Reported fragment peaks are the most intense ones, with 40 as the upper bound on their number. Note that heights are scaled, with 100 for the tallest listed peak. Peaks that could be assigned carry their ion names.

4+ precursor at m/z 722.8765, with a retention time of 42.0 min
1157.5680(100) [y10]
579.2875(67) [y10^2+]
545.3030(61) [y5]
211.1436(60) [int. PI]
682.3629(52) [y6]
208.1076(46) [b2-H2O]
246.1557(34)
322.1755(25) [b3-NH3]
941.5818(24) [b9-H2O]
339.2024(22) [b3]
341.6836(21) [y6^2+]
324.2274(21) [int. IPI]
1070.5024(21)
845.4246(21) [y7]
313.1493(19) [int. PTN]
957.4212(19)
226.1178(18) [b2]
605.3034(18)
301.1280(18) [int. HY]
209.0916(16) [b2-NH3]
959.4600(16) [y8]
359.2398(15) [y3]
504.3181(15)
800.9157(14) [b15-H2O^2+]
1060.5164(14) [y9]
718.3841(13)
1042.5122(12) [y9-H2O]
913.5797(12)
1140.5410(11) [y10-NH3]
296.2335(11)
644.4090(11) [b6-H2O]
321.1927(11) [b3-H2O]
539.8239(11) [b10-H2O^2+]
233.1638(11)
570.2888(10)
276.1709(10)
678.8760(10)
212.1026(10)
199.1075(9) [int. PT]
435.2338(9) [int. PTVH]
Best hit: QPIPIIPTVHYNMGGIPTNYHGEALR (prob. 90%)
Mods: none
Formula: C131H202N36O36S
Bonds covered: 9 of 25
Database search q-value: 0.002
Order not shown by the fragments: Q1-P2, P4-I16, G22-E23, A24-R26

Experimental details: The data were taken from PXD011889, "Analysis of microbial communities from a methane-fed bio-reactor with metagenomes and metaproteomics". Sample details: organism: bioreactor microbial community (Methylocystis, Pseudoxanthomonas, Meiothermus); treatment: methane with selenate as electron acceptor. Proteolysis was carried out with trypsin. Note that the data were acquired on Q Exactive Plus with HCD fragmentation.